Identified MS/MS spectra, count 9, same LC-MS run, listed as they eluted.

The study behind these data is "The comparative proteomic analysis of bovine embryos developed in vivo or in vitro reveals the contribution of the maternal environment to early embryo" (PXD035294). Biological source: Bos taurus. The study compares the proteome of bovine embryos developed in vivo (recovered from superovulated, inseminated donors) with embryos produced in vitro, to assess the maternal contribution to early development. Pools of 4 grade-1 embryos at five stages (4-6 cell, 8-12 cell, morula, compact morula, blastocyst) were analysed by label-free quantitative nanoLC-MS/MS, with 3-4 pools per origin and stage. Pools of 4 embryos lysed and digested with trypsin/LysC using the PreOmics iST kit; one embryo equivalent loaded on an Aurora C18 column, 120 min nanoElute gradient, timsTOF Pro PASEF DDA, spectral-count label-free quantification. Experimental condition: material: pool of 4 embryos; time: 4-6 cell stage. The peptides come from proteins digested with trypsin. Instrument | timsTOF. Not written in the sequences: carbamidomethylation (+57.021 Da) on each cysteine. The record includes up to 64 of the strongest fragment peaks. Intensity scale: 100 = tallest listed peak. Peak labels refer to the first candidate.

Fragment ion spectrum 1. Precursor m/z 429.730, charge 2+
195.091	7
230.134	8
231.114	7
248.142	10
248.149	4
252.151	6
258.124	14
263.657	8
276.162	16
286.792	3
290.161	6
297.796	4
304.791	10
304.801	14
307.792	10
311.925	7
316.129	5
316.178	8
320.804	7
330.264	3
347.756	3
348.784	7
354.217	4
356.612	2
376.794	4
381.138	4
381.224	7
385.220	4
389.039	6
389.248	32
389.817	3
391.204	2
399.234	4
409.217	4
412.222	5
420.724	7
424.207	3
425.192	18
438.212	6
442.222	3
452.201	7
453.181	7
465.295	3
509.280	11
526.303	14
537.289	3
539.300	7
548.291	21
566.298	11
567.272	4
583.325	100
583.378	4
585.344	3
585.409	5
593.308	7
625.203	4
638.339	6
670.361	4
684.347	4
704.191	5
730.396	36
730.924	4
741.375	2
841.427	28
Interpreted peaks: 276.162 is y2; 389.248 is y3; 526.303 is y4; 263.657 is y4++; 583.325 is y5; 730.396 is y6; 684.347 is b6; 509.280 is y4-NH3; 566.298 is y5-NH3; 258.124 is b2-H2O; 316.129 is b3-NH3; 452.201 is b4-H2O; 453.181 is b4-NH3; 248.142 is a2; 420.724 is precursor-H2O++; 409.217 is int(GHLT)
What it could be:
#1 QFGHLTR, confident, 99%
Formula: C38H59N13O10 | Monoisotopic mass: 857.4508 Da | Matched intensity: 49% | Bonds covered: 6 of 6 | Neutral mass: 857.445 Da

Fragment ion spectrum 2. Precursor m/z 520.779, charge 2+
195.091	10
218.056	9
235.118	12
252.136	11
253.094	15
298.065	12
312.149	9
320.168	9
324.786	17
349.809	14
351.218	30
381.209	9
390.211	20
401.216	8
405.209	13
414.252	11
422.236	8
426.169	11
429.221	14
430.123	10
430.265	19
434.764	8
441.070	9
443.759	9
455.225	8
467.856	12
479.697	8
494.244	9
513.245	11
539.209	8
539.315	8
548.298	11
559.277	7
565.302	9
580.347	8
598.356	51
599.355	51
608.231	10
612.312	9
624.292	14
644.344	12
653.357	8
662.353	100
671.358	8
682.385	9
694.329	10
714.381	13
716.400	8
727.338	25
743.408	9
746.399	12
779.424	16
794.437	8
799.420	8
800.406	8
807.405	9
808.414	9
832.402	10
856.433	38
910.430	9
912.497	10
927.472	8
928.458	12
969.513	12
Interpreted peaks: 565.302 is y5; 662.353 is y6; 799.420 is y7; 856.433 is y8; 969.513 is y9; 694.329 is b7; 807.405 is b8; 430.265 is y4-CH4SO; 598.356 is y6-CH4SO; 644.344 is y6-H2O; 779.424 is a8; 808.414 is b8 isotope
What it could be:
#1 ALGHPAM[Oxidation]LSK, confident, 99%
Formula: C45H77N13O13S | Monoisotopic mass: 1039.5485 Da | Matched intensity: 32% | Bonds covered: 7 of 9 | Neutral mass: 1039.543 Da

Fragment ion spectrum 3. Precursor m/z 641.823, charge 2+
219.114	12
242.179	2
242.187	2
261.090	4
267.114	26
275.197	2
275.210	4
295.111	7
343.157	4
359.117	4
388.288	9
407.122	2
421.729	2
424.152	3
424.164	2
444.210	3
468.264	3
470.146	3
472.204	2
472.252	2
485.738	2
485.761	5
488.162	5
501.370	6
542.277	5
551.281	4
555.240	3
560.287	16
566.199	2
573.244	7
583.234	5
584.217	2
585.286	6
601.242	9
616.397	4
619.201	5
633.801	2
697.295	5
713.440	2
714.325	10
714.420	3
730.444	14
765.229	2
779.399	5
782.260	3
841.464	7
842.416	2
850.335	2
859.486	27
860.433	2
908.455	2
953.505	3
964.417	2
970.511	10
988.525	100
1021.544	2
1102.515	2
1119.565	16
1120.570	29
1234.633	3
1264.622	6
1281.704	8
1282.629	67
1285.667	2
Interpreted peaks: 275.210 is y2; 388.288 is y3; 501.370 is y4; 616.397 is y5; 730.444 is y6; 859.486 is y7; 988.525 is y8; 1119.565 is y9; 560.287 is y9++; 295.111 is b2; 424.152 is b3; 782.260 is b6; 841.464 is y7-H2O; 421.729 is y7-NH3++; 970.511 is y8-H2O; 485.761 is y8-H2O++; 551.281 is y9-H2O++; 765.229 is b6-NH3; 267.114 is a2; 1282.629 is precursor; 242.187 is int(LK); 261.090 is int(ME); 343.157 is int(NDL); 359.117 is int(END); 472.204 is int(ENDL); 488.162 is int(EEND)
What it could be:
#1 YMEENDLLKK, confident, 99%
Formula: C56H91N13O19S | Monoisotopic mass: 1281.6275 Da | Matched intensity: 67% | Bonds covered: 8 of 9 | Neutral mass: 1281.631 Da

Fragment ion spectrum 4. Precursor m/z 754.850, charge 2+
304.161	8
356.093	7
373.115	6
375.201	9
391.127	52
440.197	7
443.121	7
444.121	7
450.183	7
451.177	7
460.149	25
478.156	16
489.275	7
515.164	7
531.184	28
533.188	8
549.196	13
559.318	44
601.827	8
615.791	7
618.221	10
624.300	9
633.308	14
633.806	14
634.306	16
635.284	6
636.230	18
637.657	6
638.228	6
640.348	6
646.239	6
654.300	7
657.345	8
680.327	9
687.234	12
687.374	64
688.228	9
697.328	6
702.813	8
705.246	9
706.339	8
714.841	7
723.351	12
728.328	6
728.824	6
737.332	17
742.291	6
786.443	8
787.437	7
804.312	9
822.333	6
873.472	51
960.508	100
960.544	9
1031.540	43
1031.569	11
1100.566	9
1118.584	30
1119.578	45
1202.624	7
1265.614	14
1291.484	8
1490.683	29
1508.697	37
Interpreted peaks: 304.161 is y2; 375.201 is y3; 559.318 is y5; 687.374 is y6; 786.443 is y7; 873.472 is y8; 960.508 is y9; 1031.540 is y10; 1118.584 is y11; 1265.614 is y12; 633.308 is y12++; 697.328 is y13++; 391.127 is b3; 478.156 is b4; 549.196 is b5; 636.230 is b6; 822.333 is b8; 1100.566 is y11-H2O; 624.300 is y12-H2O++; 373.115 is b3-H2O; 460.149 is b4-H2O; 531.184 is b5-H2O; 618.221 is b6-H2O; 705.246 is b7-H2O; 804.312 is b8-H2O; 1508.697 is precursor; 633.806 is y12++ isotope; 634.306 is y12++ 2nd isotope
What it could be:
#1 DQM[Oxidation]SASSVQALAER, confident, 99%
Formula: C59H101N19O25S | Monoisotopic mass: 1507.6937 Da | Matched intensity: 66% | Bonds covered: 11 of 13 | Neutral mass: 1507.685 Da

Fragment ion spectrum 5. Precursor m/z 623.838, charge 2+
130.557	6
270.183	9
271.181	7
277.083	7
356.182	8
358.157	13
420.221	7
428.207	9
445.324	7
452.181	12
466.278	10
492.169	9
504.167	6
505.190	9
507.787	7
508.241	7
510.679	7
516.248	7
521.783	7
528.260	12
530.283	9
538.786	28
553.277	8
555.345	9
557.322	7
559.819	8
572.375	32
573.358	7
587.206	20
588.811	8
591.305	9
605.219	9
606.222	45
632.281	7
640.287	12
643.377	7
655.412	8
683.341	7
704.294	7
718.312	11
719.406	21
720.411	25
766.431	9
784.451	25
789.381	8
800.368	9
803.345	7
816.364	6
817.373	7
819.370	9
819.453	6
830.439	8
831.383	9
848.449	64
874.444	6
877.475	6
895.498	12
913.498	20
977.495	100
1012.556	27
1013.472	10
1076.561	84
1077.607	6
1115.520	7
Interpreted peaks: 572.375 is y5; 719.406 is y6; 848.449 is y7; 977.495 is y8; 1076.561 is y9; 538.786 is y9++; 270.183 is b3; 528.260 is b5; 803.345 is b7; 555.345 is y5-NH3; 655.412 is y6-CH4SO; 784.451 is y7-CH4SO; 830.439 is y7-H2O; 913.498 is y8-CH4SO; 1012.556 is y9-CH4SO; 277.083 is int(EM[Oxidation]); 358.157 is int(VEE); 505.190 is int(VEEM[Oxidation])
What it could be:
#1 AVVEEM[Oxidation]QALLK, confident, 99%
Formula: C54H95N13O18S | Monoisotopic mass: 1245.6639 Da | Matched intensity: 53% | Bonds covered: 6 of 10 | Neutral mass: 1245.661 Da

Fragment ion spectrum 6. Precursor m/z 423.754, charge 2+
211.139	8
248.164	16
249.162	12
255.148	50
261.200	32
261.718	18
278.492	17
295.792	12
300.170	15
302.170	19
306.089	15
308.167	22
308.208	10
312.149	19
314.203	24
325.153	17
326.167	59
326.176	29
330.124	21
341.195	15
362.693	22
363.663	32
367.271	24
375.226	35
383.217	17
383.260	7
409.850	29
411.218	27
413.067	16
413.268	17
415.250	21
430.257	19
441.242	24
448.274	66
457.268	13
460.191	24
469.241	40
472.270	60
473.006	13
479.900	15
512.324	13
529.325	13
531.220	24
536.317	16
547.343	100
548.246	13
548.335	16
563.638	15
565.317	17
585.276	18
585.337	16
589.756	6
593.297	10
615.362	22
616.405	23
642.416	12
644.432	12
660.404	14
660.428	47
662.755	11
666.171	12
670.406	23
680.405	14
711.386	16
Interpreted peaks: 448.274 is y4; 547.343 is y5; 660.428 is y6; 300.170 is b2; 642.416 is y6-H2O; 302.170 is int(SLT)
What it could be:
#1 WLVSLTK, fairly confident, 95%
Formula: C41H67N9O10 | Monoisotopic mass: 845.5011 Da | Matched intensity: 18% | Bonds covered: 3 of 6 | Neutral mass: 845.493 Da

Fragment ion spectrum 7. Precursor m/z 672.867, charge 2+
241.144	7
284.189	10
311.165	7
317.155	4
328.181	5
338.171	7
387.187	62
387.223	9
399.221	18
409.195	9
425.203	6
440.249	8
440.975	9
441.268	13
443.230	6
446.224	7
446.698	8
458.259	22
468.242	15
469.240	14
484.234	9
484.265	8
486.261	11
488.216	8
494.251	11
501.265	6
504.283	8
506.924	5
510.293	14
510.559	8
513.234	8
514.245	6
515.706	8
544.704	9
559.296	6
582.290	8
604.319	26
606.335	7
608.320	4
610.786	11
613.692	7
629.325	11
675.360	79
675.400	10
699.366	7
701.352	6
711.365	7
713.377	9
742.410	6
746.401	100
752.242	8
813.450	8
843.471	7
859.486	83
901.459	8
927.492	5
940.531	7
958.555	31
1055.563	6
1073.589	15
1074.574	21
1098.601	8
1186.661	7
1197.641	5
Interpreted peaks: 604.319 is y5; 675.360 is y6; 746.401 is y7; 859.486 is y8; 958.555 is y9; 1073.589 is y10; 1186.661 is y11; 387.187 is b4; 486.261 is b5; 940.531 is y9-H2O; 1055.563 is y10-H2O; 468.242 is b5-H2O; 458.259 is a5; 399.221 is int(DVIA); 441.268 is int(IDVI)
What it could be:
#1 ASIDVIAATENIK, confident, 99%
Formula: C58H101N15O21 | Monoisotopic mass: 1343.7296 Da | Matched intensity: 56% | Bonds covered: 7 of 12 | Neutral mass: 1343.719 Da

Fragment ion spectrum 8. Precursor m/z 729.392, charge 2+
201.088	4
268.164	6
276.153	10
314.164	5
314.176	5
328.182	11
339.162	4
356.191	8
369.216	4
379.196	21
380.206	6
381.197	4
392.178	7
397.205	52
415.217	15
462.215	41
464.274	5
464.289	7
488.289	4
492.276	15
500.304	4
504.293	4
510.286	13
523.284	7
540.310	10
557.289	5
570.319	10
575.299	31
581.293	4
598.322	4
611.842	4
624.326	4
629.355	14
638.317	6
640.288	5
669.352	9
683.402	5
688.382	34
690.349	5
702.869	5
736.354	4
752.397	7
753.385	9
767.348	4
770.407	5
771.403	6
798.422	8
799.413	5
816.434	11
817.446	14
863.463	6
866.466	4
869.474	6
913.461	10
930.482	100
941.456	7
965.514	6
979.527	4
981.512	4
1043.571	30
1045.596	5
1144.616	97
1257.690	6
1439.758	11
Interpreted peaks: 276.153 is y2; 462.215 is y4; 575.299 is y5; 688.382 is y6; 816.434 is y7; 930.482 is y8; 1043.571 is y9; 1144.616 is y10; 1257.690 is y11; 629.355 is y11++; 201.088 is b2; 314.176 is b3; 415.217 is b4; 770.407 is b7; 557.289 is y5-H2O; 798.422 is y7-H2O; 799.413 is y7-NH3; 913.461 is y8-NH3; 397.205 is b4-H2O; 510.286 is b5-H2O; 624.326 is b6-H2O; 752.397 is b7-H2O; 753.385 is b7-NH3; 866.466 is b8-NH3; 979.527 is b9-NH3; 356.191 is int(INQ)
What it could be:
#1 EAITINQLLADEK, confident, 99%
Formula: C63H108N16O23 | Monoisotopic mass: 1456.7773 Da | Matched intensity: 68% | Bonds covered: 9 of 12 | Neutral mass: 1456.769 Da

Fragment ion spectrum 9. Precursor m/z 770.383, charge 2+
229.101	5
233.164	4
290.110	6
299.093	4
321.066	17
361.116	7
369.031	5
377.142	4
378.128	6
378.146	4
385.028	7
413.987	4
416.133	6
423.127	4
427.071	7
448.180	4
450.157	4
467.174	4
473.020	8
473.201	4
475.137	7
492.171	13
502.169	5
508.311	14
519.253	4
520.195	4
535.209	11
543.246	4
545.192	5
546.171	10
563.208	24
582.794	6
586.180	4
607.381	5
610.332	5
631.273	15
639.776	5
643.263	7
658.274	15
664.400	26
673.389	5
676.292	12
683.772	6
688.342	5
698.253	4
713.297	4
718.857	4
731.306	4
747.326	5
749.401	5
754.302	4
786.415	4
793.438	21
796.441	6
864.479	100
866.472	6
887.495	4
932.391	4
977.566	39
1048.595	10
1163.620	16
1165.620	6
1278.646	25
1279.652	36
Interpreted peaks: 508.311 is y4; 607.381 is y5; 664.400 is y6; 793.438 is y7; 864.479 is y8; 977.566 is y9; 1048.595 is y10; 1163.620 is y11; 1278.646 is y12; 377.142 is b3; 492.171 is b4; 563.208 is b5; 676.292 is b6; 747.326 is b7; 475.137 is b4-NH3; 545.192 is b5-H2O; 658.274 is b6-H2O; 535.209 is a5; 378.128 is int(FDD); 1279.652 is y12 isotope
What it could be:
#1 NFDDAIAEGVTFIK, confident, 99%
Formula: C70H106N16O23 | Monoisotopic mass: 1538.7617 Da | Matched intensity: 62% | Bonds covered: 9 of 13 | Neutral mass: 1538.751 Da